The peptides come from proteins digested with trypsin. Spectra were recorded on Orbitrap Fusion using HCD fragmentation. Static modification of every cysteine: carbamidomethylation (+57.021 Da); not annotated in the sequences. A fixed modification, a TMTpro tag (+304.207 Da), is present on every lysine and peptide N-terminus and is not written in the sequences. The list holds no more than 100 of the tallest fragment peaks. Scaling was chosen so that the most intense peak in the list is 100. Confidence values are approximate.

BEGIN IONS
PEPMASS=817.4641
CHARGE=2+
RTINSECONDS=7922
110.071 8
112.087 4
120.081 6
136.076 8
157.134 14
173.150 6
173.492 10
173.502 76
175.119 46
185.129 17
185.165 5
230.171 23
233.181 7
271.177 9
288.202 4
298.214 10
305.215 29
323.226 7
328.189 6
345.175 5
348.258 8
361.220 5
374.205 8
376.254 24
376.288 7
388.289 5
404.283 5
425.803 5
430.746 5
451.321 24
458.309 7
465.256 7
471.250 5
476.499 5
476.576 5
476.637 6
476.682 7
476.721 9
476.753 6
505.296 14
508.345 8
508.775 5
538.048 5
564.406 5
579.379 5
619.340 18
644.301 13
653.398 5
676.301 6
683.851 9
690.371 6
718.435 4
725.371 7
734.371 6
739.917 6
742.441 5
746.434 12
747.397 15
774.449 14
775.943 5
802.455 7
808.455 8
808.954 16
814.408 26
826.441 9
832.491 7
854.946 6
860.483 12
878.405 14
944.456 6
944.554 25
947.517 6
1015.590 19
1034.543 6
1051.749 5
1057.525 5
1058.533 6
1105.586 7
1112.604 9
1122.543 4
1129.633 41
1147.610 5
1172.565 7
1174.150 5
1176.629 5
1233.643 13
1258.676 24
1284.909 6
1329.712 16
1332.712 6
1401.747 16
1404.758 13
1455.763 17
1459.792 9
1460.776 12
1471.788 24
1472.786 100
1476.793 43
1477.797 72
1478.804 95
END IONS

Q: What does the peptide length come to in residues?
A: 14 residues.

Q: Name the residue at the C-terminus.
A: That is arginine (R).

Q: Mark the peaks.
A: 175.119: y(1) +R; 288.202: y(2) +L; 458.309: y(4) +GL; 774.449: y(8); 944.554: y(10) +GL; 1015.590: y(11) +A; 1129.633: y(12) +N; 1258.676: y(13) +E; 376.254: b(1) +A; 505.296: b(2) +E; 619.340: b(3) +N; 690.371: b(4) +A; 747.397: b(5) +G; 860.483: b(6) +L; 947.517: b(7) +S; 1034.543: b(8) +S; 1105.586: b(9) +A; 1176.629: b(10) +A; 1233.643: b(11) +G; 1459.792: b(13) +LL; 271.177: y(2)-NH3; 1112.604: y(12)-NH3; 1329.712: b(12)-NH3; 348.258: a(1); 832.491: a(6); 808.455: parent-H2O²⁺; 808.954: parent-NH3²⁺; 345.175: internal GLSS; 112.087: immonium R-NH3; 305.215: tag ion

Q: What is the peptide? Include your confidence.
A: AENAGLSSAAGLLR, probability 99%